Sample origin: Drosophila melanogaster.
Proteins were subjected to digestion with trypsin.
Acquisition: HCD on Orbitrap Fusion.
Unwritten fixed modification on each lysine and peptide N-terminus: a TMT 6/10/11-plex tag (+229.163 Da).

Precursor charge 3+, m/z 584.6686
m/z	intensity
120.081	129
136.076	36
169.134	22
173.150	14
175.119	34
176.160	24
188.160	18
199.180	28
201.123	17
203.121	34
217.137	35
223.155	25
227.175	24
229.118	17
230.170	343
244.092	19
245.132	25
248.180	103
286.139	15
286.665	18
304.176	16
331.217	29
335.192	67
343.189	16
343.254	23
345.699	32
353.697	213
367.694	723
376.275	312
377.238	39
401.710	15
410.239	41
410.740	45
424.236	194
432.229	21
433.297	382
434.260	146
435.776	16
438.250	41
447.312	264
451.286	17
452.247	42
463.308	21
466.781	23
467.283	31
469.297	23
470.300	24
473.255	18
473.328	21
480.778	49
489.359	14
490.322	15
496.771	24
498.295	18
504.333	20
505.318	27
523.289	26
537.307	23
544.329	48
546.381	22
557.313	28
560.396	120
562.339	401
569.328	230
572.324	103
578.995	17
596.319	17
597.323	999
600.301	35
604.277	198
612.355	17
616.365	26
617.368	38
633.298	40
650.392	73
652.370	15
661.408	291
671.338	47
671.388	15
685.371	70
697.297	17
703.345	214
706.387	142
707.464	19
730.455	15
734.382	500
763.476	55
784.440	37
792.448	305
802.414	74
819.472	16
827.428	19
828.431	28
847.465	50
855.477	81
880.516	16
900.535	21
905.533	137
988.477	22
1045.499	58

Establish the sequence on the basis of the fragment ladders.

For the precursor at m/z 584.6686 in charge state 3+, the neutral mass is 1750.984 Da.

y ions: C-terminus first, starting mass water plus a proton (19.018):
y1 376.275: +357.257 = K(+229.16)
y2 433.297: +57.022 = G
y3 562.339: +129.042 = E
y4 661.408: +99.069 = V
y5 792.448: +131.040 = M
y6 905.533: +113.085 = L/I
The whole peptide (MH+) lies 846.46 above the last y ion, matching residues not identified by this step

b-ion ladder, read starting at the N-terminus, from a single proton (1.007):
b1 377.238: +376.231 = F with the terminal +229.16
b2 434.260: +57.022 = G
b3 597.323: +163.063 = Y
b4 734.382: +137.059 = H
b5 847.465: +113.083 = L/I

With a calculated mass of 1750.985 Da, FGYHIIMVEGK is the matched peptide. The ladders do not distinguish L from I.

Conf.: 99%
Interpreted peaks:
120.081  F immonium
136.076  Y immonium
199.180  internal II-CO
201.123  internal VE-CO
217.137  internal IM-CO
227.175  internal II
229.118  internal VE
230.170  intact tag
245.132  internal IM
286.139  internal VEG
367.694  b4^2
376.275  y1
377.238  b1
424.236  b5^2
433.297  y2
434.260  b2
480.778  b6^2
544.329  y3-H2O
562.339  y3
569.328  a3
578.995  parent-NH3^3
597.323  b3
661.408  y4
706.387  a4
734.382  b4
792.448  y5
819.472  a5
847.465  b5
905.533  y6
Looks chimeric with: SDGDVVADGFLAK, charge 3, m/z 584.66; its peaks: b2 432.229, y2 447.312, y3 560.396, b4 604.277, b5 703.345, y4 707.464, b6 802.414, b8 988.477, b9 1045.499